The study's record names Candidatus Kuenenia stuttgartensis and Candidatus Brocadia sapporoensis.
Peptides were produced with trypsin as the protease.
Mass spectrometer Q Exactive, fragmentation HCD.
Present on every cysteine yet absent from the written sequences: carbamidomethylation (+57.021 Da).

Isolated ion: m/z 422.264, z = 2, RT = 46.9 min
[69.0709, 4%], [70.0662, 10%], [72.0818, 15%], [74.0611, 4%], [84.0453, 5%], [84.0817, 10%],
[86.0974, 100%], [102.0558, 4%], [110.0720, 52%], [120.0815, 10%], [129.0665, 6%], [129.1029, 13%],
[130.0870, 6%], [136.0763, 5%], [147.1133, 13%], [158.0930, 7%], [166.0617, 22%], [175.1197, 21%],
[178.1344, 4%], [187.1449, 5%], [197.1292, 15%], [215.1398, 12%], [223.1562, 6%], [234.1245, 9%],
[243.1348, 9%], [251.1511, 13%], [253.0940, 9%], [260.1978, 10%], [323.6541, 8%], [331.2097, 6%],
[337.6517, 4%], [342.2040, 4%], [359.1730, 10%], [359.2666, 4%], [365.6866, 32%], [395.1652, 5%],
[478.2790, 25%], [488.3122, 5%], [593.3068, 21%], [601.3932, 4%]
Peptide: EIIEVLK 0.70; alternatively EILEVIK 0.30
These differ only by I and L, which have the same mass.
Explained peaks, taking the likeliest candidate:
[69.0709, 4%] (none), [70.0662, 10%] (none), [72.0818, 15%] (imm V), [74.0611, 4%] (none), [84.0453, 5%] (imm E-H2O), [84.0817, 10%] (imm K-NH3),
[86.0974, 100%] (imm L/I), [102.0558, 4%] (a1), [110.0720, 52%] (none), [120.0815, 10%] (none), [129.0665, 6%] (none), [129.1029, 13%] (y1-H2O),
[130.0870, 6%] (y1-NH3), [136.0763, 5%] (none), [147.1133, 13%] (y1), [158.0930, 7%] (none), [166.0617, 22%] (none), [175.1197, 21%] (none),
[178.1344, 4%] (none), [187.1449, 5%] (none), [197.1292, 15%] (none), [215.1398, 12%] (a2), [223.1562, 6%] (none), [234.1245, 9%] (none),
[243.1348, 9%] (b2), [251.1511, 13%] (none), [253.0940, 9%] (none), [260.1978, 10%] (y2), [323.6541, 8%] (none), [331.2097, 6%] (none),
[337.6517, 4%] (none), [342.2040, 4%] (IEV internal), [359.1730, 10%] (none), [359.2666, 4%] (y3), [365.6866, 32%] (none), [395.1652, 5%] (none),
[478.2790, 25%] (none), [488.3122, 5%] (y4), [593.3068, 21%] (none), [601.3932, 4%] (y5)